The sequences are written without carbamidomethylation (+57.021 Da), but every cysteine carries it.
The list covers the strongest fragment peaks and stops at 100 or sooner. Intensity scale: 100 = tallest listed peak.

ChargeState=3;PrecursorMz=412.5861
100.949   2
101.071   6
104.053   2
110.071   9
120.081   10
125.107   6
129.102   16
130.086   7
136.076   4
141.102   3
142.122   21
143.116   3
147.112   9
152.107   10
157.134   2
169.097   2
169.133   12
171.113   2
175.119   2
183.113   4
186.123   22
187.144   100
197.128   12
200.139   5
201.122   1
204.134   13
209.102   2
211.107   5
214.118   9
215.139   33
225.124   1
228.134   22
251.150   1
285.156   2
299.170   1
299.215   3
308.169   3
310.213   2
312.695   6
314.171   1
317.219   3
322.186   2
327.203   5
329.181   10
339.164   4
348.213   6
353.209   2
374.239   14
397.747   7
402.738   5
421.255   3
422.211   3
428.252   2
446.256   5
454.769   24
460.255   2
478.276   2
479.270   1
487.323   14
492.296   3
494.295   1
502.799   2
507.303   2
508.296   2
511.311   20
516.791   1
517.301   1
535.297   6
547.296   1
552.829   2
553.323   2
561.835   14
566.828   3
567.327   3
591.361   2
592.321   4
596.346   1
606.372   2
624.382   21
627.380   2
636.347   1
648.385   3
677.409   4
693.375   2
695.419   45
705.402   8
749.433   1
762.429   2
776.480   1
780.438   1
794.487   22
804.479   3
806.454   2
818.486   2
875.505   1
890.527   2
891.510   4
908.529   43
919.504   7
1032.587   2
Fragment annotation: 147.112 -> y1 +K, 204.134 -> y2 +G, 317.219 -> y3 +L, 374.239 -> y4 +G, 487.323 -> y5 +L, 624.382 -> y6 +H, 312.695 -> y6++, 695.419 -> y7 +A, 348.213 -> y7++, 794.487 -> y8 +V, 397.747 -> y8++, 908.529 -> y9 +N, 454.769 -> y9++, 511.311 -> y10++ +I, 561.835 -> y11++ +T, 215.139 -> b2 +LT, 749.433 -> b7, 129.102 -> y1-H2O, 130.086 -> y1-NH3, 186.123 -> y2-H2O, 891.510 -> y9-NH3, 446.256 -> y9-NH3++, 502.799 -> y10-NH3++, 552.829 -> y11-H2O++, 553.323 -> y11-NH3++, 197.128 -> b2-H2O, 310.213 -> b3-H2O, 508.296 -> b10-NH3++, 187.144 -> a2, 171.113 -> internal VA, 200.139 -> internal IN-CO, 209.102 -> internal AH, 214.118 -> internal NV, 228.134 -> internal IN, 251.150 -> internal HL, 285.156 -> internal NVA, 308.169 -> internal VAH, 322.186 -> internal AHL, 327.203 -> internal INV, 329.181 -> internal TIN, 421.255 -> internal VAHL, 428.252 -> internal TINV, 110.071 -> imm H
Sequences that fit:
  LTINVAHLGLGK, probability 0.99
Modified residues: none | Mass error: -2.7 ppm | Bond coverage: 11 of 11 | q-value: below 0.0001 | Precursor neutral mass: 1234.736 Da | Residues whose order the peaks leave open: none

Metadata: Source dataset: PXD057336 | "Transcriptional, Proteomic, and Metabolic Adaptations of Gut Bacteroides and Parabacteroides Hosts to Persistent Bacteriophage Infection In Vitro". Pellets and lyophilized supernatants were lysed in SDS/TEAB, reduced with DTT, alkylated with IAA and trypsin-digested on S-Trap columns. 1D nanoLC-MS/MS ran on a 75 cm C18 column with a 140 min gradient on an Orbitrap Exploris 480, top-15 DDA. Cleaved with trypsin. Acquisition: HCD on Orbitrap Exploris 480.